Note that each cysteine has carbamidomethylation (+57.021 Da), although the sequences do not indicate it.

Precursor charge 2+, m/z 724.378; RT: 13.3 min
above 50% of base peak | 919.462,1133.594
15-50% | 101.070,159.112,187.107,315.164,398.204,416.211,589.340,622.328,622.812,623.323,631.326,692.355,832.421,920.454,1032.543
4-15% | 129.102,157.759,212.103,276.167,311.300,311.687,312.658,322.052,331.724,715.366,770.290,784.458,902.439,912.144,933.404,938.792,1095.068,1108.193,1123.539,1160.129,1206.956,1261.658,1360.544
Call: SVQTISNEQRASK
Match confidence: 0.99
PTMs: none
Monoisotopic mass: 1446.7427 Da
Order taken from the database: S1-V2, N7-E8, Q9-K13
Peak annotations:
101.070,imm(Q)
129.102,y1-H2O
159.112,a2
187.107,b2
315.164,b3
398.204,b4-H2O
416.211,b4
589.340,y5
622.328,y11-H2O^2
622.812,y11-NH3^2
631.326,y11^2
715.366,precursor-H2O^2
832.421,y7
902.439,y8-NH3
919.462,y8
1032.543,y9
1133.594,y10
1261.658,y11

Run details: Fragmentation: HCD. No biological sample was used; the peptides were synthesised.